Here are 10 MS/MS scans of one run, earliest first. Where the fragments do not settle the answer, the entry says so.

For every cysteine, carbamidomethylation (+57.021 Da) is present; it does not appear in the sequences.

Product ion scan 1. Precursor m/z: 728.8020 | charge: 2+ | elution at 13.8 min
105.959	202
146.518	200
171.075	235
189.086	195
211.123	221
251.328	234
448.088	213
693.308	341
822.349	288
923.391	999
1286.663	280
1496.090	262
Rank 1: STSEETENTSESR (confidence 90%)
Assignments: y6 (693.308) | y7 (822.349) | y8 (923.391) | b2 (189.086) | b2-H2O (171.075)

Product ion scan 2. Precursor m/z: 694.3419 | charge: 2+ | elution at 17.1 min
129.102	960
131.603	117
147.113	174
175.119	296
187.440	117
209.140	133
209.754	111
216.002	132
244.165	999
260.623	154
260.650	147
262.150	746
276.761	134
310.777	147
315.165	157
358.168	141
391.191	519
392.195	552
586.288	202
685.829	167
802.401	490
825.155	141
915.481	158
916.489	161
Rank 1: KNDDITTNNQPK (confidence 90%)
Assignments: y1 (147.113) | y2 (244.165) | y7 (802.401) | y8 (915.481) | b3 (358.168) | b5 (586.288) | y1-H2O (129.102) | precursor-NH3^2+ (685.829) | y8 13C (916.489)

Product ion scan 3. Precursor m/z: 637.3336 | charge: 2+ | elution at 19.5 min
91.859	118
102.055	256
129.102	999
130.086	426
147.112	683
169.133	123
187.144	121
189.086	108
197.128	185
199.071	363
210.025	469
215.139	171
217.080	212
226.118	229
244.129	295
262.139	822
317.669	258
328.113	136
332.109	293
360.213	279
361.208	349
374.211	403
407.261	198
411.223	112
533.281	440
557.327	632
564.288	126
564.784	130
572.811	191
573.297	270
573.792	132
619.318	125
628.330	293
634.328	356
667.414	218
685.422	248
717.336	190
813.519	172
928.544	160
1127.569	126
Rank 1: (+42.01)-SSEDKKPVVDK (confidence 99%)
Assignments: y1 (147.112) | y2 (262.139) | y3 (361.208) | y5 (557.327) | y6 (685.422) | y7 (813.519) | y7^2+ (407.261) | y8 (928.544) | y10^2+ (572.811) | b2 (217.080) | b6 (717.336) | b10 (1127.569) | b10^2+ (564.288) | y1-H2O (129.102) | y1-NH3 (130.086) | y2-H2O (244.129) | y6-H2O (667.414) | b2-H2O (199.071) | b3-H2O (328.113) | a1 (102.055) | a2 (189.086) | precursor-H2O^2+ (628.330) | int. PV-CO (169.133) | int. PV (197.128) | int. SED (332.109) | int. PVVD (411.223) | b10^2+ 13C (564.784)

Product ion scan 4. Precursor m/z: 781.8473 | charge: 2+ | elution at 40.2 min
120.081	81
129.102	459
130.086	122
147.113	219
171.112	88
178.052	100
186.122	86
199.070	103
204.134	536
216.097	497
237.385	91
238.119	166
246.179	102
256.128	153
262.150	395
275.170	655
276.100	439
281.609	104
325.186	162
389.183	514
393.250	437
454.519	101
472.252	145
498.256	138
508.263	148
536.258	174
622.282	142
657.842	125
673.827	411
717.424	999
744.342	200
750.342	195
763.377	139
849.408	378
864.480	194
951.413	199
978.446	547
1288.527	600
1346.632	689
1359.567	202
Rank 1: DNSDVERVEEDAGK (confidence 60%) or none of these (confidence 40%)
Assignments: y1 (147.113) | y2 (204.134) | y3 (275.170) | b11 (1288.527) | b12 (1359.567) | y1-H2O (129.102) | y1-NH3 (130.086) | y2-H2O (186.122)

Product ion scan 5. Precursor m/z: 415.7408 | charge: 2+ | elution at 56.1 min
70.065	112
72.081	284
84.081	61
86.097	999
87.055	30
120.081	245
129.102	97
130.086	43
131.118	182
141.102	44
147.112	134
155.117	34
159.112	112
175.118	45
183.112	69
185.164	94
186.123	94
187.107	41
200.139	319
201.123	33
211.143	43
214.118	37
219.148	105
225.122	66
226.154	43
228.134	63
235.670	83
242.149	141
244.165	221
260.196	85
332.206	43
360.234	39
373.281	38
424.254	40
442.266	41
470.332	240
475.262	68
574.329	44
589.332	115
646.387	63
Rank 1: LQFPTPK (confidence 98%)
Assignments: y1 (147.112) | y2 (244.165) | y4 (442.266) | y5 (589.332) | b2 (242.149) | y1-H2O (129.102) | y1-NH3 (130.086) | y2-H2O (226.154) | y4-H2O (424.254) | b2-NH3 (225.122) | immonium P (70.065) | immonium K-NH3 (84.081) | immonium L/I (86.097) | immonium F (120.081)

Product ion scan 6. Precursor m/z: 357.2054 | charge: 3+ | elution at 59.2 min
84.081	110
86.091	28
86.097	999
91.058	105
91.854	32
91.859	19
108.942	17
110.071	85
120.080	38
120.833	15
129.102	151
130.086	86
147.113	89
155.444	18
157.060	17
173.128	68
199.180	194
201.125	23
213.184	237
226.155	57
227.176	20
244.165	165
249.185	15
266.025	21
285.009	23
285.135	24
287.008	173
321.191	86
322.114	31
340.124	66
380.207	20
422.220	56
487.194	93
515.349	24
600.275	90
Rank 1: LISDHFLPK (confidence 95%)
Assignments: y1 (147.113) | y2 (244.165) | y5^2+ (321.191) | y7^2+ (422.220) | b2 (227.176) | y1-H2O (129.102) | y1-NH3 (130.086) | y2-H2O (226.155) | a2 (199.180) | int. IS-CO (173.128) | int. IS (201.125) | int. HF (285.135) | int. SDH-H2O (322.114) | int. SDH (340.124) | int. SDHF (487.194) | immonium K-NH3 (84.081) | immonium L/I (86.097) | immonium H (110.071) | immonium F (120.080)

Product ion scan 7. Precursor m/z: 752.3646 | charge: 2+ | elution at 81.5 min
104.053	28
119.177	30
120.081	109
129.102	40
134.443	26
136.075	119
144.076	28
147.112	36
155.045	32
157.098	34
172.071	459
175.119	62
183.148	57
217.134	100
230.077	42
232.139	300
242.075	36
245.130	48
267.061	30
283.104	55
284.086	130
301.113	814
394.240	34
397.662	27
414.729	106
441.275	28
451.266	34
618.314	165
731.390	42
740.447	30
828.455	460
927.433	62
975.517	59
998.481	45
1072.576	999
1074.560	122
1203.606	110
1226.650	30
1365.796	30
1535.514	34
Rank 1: NGEMPFPITVADGR (confidence 99%)
Assignments: y1 (175.119) | y2 (232.139) | y6 (618.314) | y7 (731.390) | y8 (828.455) | y8^2+ (414.729) | y9 (975.517) | y10 (1072.576) | y11 (1203.606) | b2 (172.071) | b3 (301.113) | b2-NH3 (155.045) | b3-H2O (283.104) | b3-NH3 (284.086) | a2 (144.076) | immonium M (104.053) | immonium F (120.081)

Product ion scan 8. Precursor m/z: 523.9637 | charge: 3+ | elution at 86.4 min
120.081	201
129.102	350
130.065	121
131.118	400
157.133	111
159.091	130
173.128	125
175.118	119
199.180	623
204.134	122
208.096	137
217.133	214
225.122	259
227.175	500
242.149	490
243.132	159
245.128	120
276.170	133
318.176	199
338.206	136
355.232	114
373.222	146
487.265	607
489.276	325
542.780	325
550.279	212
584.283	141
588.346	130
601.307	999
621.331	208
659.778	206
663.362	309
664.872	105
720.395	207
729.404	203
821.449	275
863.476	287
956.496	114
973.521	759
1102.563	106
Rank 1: LQLLEPFKPWNGK (confidence 99%)
Assignments: y2 (204.134) | y3 (318.176) | y5 (601.307) | y6 (729.404) | y8 (973.521) | y8^2+ (487.265) | y9 (1102.563) | y11^2+ (664.872) | b2 (242.149) | b3 (355.232) | y1-H2O (129.102) | y5-NH3 (584.283) | y8-NH3 (956.496) | y9-H2O^2+ (542.780) | b2-NH3 (225.122) | b3-NH3 (338.206) | int. LL-CO (199.180) | int. PF-CO (217.133) | int. LL (227.175) | int. LE (243.132) | int. PF (245.128) | int. FK (276.170) | int. PFK (373.222) | immonium F (120.081) | immonium W (159.091)

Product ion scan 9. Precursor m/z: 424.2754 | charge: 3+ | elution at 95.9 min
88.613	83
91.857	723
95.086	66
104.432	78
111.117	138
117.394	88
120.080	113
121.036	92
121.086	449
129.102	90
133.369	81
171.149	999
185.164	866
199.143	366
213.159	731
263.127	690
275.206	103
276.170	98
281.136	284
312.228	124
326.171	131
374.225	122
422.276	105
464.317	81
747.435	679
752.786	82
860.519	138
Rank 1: VVLVIPDIFKK (confidence 99%)
Assignments: y2 (275.206) | y3 (422.276) | y6 (747.435) | y6^2+ (374.225) | y7 (860.519) | b2 (199.143) | b3 (312.228) | y1-H2O (129.102) | a2 (171.149) | int. IPD (326.171) | immonium F (120.080)

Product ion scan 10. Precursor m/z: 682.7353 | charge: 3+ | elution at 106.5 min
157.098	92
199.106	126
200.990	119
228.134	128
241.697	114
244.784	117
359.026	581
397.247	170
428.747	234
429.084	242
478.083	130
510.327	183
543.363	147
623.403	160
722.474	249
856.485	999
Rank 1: SPLVILVPTAAQPTDILAAR (confidence 90%)
Assignments: y5 (543.363) | y8 (856.485) | y8^2+ (428.747) | b4 (397.247) | b5 (510.327) | b6 (623.403) | b7 (722.474) | a2 (157.098) | int. PT (199.106)

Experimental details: The analysed material came from Saccharomyces cerevisiae. The sample: strain: S288c (ATCC 204508); material: tryptic digest of whole cells with spiked-in protein digests; spike-in mixture: sample 1. The peptides result from digestion with trypsin. Acquisition: HCD on Q Exactive.